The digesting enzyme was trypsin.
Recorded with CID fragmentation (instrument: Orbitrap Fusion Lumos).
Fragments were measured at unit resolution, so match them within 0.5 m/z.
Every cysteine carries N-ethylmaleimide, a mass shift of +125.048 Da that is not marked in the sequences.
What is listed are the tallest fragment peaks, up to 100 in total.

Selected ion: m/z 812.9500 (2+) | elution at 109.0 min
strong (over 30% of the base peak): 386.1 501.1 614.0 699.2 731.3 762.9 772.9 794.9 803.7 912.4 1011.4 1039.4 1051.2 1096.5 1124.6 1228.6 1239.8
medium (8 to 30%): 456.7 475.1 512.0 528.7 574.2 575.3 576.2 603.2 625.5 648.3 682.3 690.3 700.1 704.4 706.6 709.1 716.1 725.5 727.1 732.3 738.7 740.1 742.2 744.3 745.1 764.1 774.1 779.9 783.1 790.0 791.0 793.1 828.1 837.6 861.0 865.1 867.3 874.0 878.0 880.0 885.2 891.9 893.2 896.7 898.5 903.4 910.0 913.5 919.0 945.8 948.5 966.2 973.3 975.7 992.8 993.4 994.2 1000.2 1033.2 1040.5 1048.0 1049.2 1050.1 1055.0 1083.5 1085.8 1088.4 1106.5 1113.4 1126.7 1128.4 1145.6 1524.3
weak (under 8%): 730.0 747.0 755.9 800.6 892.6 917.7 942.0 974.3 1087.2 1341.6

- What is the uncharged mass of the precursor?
  That works out to 1623.885 Da: (m/z − 1.00728) × 2.

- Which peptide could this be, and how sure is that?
  LVAIDLDGTLLDPNR
Certainty: 99%

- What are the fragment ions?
  501.1 y4, 386.1 y3, 1124.6 b11, 1239.8 b12, 614.0 y5, 1011.4 b10, 1228.6 y11, 803.7 parent-H2O 2+, 727.1 y6, 1000.2 y9, 885.2 y8, 740.1 b7, 993.4 b10-H2O, 1113.4 y10, 867.3 y8-H2O, 898.5 b9, 1106.5 b11-H2O, 512.0 b5, 1341.6 y12

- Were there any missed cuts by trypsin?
  None.